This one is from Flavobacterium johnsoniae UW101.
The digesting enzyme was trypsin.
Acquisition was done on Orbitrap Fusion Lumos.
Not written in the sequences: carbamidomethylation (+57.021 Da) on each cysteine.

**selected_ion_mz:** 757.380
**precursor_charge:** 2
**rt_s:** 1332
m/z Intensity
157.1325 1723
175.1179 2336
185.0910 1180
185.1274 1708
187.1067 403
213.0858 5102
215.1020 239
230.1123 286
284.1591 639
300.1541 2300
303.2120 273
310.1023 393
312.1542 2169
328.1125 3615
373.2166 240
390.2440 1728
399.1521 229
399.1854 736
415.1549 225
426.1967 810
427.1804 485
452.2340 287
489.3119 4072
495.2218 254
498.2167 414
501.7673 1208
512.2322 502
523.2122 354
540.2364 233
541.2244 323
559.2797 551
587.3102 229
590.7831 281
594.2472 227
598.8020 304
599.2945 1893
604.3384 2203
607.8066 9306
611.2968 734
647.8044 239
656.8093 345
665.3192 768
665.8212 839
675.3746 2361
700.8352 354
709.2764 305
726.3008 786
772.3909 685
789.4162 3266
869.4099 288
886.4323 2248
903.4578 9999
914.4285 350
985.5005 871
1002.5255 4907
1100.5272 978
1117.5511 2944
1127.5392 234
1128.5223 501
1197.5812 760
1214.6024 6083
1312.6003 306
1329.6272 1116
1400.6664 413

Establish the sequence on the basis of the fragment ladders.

At charge 2+, a precursor m/z of 757.380 gives a neutral mass of 1512.745 Da.

We read the y series from the C-terminus, starting from water plus a proton (19.018):
y1 175.1179: +156.1001 = R
y2 303.2120: +128.0941 = K
y3 390.2440: +87.0320 = S
y4 489.3119: +99.0679 = V
y5 604.3384: +115.0265 = D
y6 675.3746: +71.0362 = A
y7 789.4162: +114.0416 = N
y8 903.4578: +114.0416 = N
y9 1002.5255: +99.0677 = V
y10 1117.5511: +115.0256 = D
y11 1214.6024: +97.0513 = P
y12 1329.6272: +115.0248 = D
y13 1400.6664: +71.0392 = A
Subtracting the last y ion from MH+: 113.09 = L/I

Beginning at a proton (1.007), read the b ions from the N-terminus:
b2 185.1274: +184.1201 = perhaps A + L/I (order unknown)
b3 300.1541: +115.0267 = D
b5 512.2322: +212.0781 = perhaps D + P (order unknown)
b6 611.2968: +99.0646 = V

Match: IADPDVNNADVSKR, calculated mass 1512.753 Da. The steps do not tell L from I, so the letters chosen there are not shown by the ladders.

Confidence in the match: 0.99
Ions assigned: y1 +R (175.1179), y2 +K (303.2120), y3 +S (390.2440), y4 +V (489.3119), y5 +D (604.3384), y6 +A (675.3746), y7 +N (789.4162), y8 +N (903.4578), y8 2+ (452.2340), y9 +V (1002.5255), y9 2+ (501.7673), y10 +D (1117.5511), y10 2+ (559.2797), y11 +P (1214.6024), y11 2+ (607.8066), y12 +D (1329.6272), y12 2+ (665.3192), y13 +A (1400.6664), y13 2+ (700.8352), b2 +IA (185.1274), b3 +D (300.1541), b5 +PD (512.2322), b6 +V (611.2968), y3-NH3 (373.2166), y5-NH3 (587.3102), y7-NH3 (772.3909), y8-NH3 (886.4323), y9-NH3 (985.5005), y10-NH3 (1100.5272), y11-NH3 (1197.5812), y11-H2O 2+ (598.8020), y11-NH3 2+ (599.2945), y12-NH3 (1312.6003), y12-NH3 2+ (656.8093), a2 (157.1325), internal DP-CO (185.0910), internal VS (187.1067), internal DP (213.0858), internal DV (215.1020), internal PDV (312.1542), internal DPD (328.1125), internal NNAD (415.1549), internal PDVN (426.1967), internal DPDV (427.1804), internal PDVNN (540.2364), y12 2+ iso1 (665.8212)